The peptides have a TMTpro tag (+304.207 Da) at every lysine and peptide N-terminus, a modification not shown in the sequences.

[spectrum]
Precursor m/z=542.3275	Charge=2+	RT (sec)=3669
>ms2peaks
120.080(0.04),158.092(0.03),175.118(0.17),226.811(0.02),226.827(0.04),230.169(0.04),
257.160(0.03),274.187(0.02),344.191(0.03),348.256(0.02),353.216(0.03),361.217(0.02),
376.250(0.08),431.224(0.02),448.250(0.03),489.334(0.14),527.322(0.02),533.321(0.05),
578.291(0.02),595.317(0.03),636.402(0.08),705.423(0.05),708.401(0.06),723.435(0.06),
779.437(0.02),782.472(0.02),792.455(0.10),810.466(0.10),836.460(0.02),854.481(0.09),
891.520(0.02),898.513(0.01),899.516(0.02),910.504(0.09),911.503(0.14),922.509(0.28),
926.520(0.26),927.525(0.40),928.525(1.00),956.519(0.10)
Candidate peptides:
1) ALFSSVR (99%)
Mods: only the fixed ones; Calculated monoisotopic mass: 1082.6409 Da; Precursor mass error: -0.4 ppm; Matched intensity: 32%; Precursor neutral mass: 1082.640 Da; Order not shown by the fragments: none
Explained peaks: imm. F at 120.080; y1-NH3 at 158.092; y1 at 175.118; y2-NH3 at 257.160; y2 at 274.187; y3-NH3 at 344.191; a1 at 348.256; y3 at 361.217; b1 at 376.250; y4-NH3 at 431.224; y4 at 448.250; b2 at 489.334; parent-H2O²⁺ at 533.321; y5-NH3 at 578.291; y5 at 595.317; b3 at 636.402; b4-H2O at 705.423; y6 at 708.401; b4 at 723.435; a5 at 782.472; b5-H2O at 792.455; b5 at 810.466; b6-H2O at 891.520

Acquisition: Digestion of the proteins employed trypsin. Which instrument? Orbitrap Fusion Lumos.